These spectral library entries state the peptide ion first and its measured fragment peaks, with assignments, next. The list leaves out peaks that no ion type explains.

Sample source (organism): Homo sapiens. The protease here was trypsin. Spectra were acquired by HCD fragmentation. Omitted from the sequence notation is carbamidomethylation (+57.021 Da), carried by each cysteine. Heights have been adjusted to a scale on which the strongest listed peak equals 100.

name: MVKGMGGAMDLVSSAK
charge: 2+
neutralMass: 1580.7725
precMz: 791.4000
mz_array: [129.103, 130.088, 147.114, 161.076, 189.071, 200.141, 203.123, 218.151, 228.173, 231.118, 305.185, 392.217, 416.235, 491.286, 547.277, 604.374, 667.834, 676.343, 719.401, 725.879, 782.390, 782.897, 850.441, 921.479, 978.502, 1035.521, 1166.571, 1205.578, 1223.588, 1351.687]
intensity_array: [83, 10, 20, 8, 3, 3, 30, 11, 6, 8, 23, 44, 13, 16, 10, 20, 3, 100, 20, 7, 6, 8, 14, 10, 15, 53, 13, 3, 76, 17]
ann: ["y1-H2O", "y1-NH3", "y1", "GM-CO internal", "GM internal", "y2-H2O", "a2", "y2", "VK internal", "b2", "y3", "y4", "b4", "y5", "b5", "y6", "y14-NH3++", "y14++", "y7", "y15++", "parent-H2O++", "parent-H2O++ isotope", "y8", "y9", "y10", "y11", "y12", "y13-H2O", "y13", "y14"]
Match confidence: 0.99

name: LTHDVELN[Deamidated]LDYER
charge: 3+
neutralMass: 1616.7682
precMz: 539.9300
mz_array: [102.056, 110.072, 136.076, 175.120, 197.130, 201.124, 215.139, 225.099, 229.119, 239.115, 253.094, 304.162, 344.147, 348.173, 352.199, 354.142, 467.227, 481.206, 538.301, 565.232, 566.296, 582.254, 677.328, 695.338, 780.428, 790.410, 792.355, 808.423, 810.364, 905.444, 923.448]
intensity_array: [13, 13, 26, 25, 2, 25, 2, 3, 11, 2, 12, 8, 3, 3, 8, 2, 57, 7, 5, 3, 22, 100, 7, 70, 3, 3, 3, 8, 51, 7, 19]
ann: ["imm E", "imm H", "imm Y", "y1", "b2-H2O", "VE-CO internal", "b2", "HD-CO internal", "VE internal", "TH internal", "HD internal", "y2", "DVE internal", "b6++", "b3", "THD internal", "b4", "HDVE internal", "a5", "y4-NH3", "b5", "y4", "b6-H2O", "b6", "a7", "b7-H2O", "y6-H2O", "b7", "y6", "b8-H2O", "b8"]
Match confidence: 0.99

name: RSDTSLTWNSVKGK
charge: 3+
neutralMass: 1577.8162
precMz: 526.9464
mz_array: [129.102, 130.086, 147.113, 159.092, 186.123, 202.082, 204.134, 228.170, 260.140, 283.140, 288.134, 301.129, 301.151, 314.219, 315.202, 332.229, 359.167, 372.224, 381.193, 401.216, 431.298, 442.205, 460.215, 518.329, 519.252, 529.236, 547.247, 615.347, 632.332, 632.375, 660.331, 733.384, 743.367, 761.379, 801.427, 818.451]
intensity_array: [58, 9, 14, 100, 5, 8, 26, 5, 12, 10, 11, 6, 13, 8, 6, 38, 18, 5, 9, 5, 11, 10, 12, 25, 14, 34, 89, 11, 34, 45, 62, 21, 32, 53, 9, 28]
ann: ["y1-H2O", "y1-NH3", "y1", "imm W", "y2-H2O", "NS internal", "y2", "VK internal", "TW-CO internal", "NSV-H2O internal", "TW internal", "WN internal", "NSV internal", "y3-H2O", "y3-NH3", "y3", "b3", "SVKG internal", "b7++", "y7-NH3++", "y4", "b4-H2O", "b4", "y5", "a5", "b5-H2O", "b5", "y6-NH3", "a6", "y6", "b6", "a7", "b7-H2O", "b7", "y7-NH3", "y7"]
Match confidence: 0.99